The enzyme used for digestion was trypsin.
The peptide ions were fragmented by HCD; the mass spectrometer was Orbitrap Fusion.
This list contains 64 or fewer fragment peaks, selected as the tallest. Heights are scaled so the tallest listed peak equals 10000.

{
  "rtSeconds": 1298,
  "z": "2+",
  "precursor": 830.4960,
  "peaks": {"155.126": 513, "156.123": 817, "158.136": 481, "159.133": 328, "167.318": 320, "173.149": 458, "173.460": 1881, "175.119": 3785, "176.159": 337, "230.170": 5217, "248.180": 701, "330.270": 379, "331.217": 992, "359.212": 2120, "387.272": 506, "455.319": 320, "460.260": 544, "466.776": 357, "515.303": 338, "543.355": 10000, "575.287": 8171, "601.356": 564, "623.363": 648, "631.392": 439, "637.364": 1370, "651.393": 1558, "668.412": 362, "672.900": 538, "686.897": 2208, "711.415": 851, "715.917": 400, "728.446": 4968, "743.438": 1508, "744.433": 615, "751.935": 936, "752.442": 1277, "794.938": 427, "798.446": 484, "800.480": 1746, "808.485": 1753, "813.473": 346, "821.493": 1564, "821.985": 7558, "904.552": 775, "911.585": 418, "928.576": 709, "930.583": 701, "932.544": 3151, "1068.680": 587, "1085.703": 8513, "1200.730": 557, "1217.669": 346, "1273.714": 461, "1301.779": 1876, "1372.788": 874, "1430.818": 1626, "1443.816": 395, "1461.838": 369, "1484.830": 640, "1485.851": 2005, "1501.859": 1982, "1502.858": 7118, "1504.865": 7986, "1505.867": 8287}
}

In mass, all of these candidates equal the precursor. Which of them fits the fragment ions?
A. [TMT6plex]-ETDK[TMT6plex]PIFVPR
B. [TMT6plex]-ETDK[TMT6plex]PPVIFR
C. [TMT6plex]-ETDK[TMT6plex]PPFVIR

Answer: C ([TMT6plex]-ETDK[TMT6plex]PPFVIR).

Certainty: very high, 99%
Labelled peaks:
175.119: y1
387.272: y3
631.392: y5
728.446: y6
1085.703: y7
543.355: y7++
1200.730: y8
1301.779: y9
651.393: y9++
359.212: b1
460.260: b2
575.287: b3
932.544: b4
515.303: b5++
1273.714: b7
637.364: b7++
1372.788: b8
686.897: b8++
743.438: b9++
711.415: y6-NH3
1068.680: y7-NH3
331.217: a1
904.552: a4
821.493: precursor-H2O++
821.985: precursor-NH3++
455.319: int(K[TMT6plex]P)
230.170: cleaved tag